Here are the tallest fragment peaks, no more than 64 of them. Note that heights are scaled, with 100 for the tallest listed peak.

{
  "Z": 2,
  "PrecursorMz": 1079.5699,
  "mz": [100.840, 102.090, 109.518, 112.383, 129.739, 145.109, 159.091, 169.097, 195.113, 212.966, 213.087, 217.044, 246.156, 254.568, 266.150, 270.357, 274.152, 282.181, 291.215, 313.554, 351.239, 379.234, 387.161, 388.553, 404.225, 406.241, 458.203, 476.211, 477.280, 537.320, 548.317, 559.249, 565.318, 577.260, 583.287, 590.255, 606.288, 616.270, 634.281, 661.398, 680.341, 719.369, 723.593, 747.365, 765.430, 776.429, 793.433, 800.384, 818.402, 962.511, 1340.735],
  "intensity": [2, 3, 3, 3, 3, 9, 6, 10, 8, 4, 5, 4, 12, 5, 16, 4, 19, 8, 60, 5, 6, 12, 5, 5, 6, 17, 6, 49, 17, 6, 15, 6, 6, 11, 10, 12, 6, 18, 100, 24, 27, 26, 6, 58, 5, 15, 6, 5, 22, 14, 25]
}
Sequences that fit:
* [iTRAQ4plex]-ESDTGLAPPALWDLAADK[iTRAQ4plex]	firm, 99%
Share of listed intensity explained: 87%; Cleavages seen: 13 of 17; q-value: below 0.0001; Protein: 26S proteasome regulatory subunit 7 (Psmc2, P46471); Protein positions: 67-84; Species: Mus musculus; Precursor neutral mass: 2157.125 Da; Residues the ladder does not order: S2-D3, P8-L11
Annotated peaks: 291.215 y1+, 406.241 y2+, 477.280 y3+, 548.317 y4+, 661.398 y5+, 776.429 y6+, 962.511 y7+, 1340.735 y11+, 274.152 b1+, 476.211 b3+, 577.260 b4+, 634.281 b5+, 747.365 b6+, 818.402 b7+, 458.203 b3-H2O+, 559.249 b4-H2O+, 616.270 b5-H2O+, 800.384 b7-H2O+, 246.156 a1+, 606.288 a5+, 719.369 a6+, 169.097 internal AP, 195.113 internal PP, 266.150 internal APP, 282.181 internal LAP, 379.234 internal LAPP, 565.318 internal PPALW, 583.287 internal PALWD, 680.341 internal PPALWD, 159.091 immonium W, 145.109 tag ion

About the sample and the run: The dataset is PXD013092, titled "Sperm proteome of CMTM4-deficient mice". Taxonomy: Mus musculus. Recorded for this sample: material: sperm; itraq mix: Cmtm4 knockout and wild type. Peptides were produced with trypsin as the protease. Spectrometer: Q Exactive.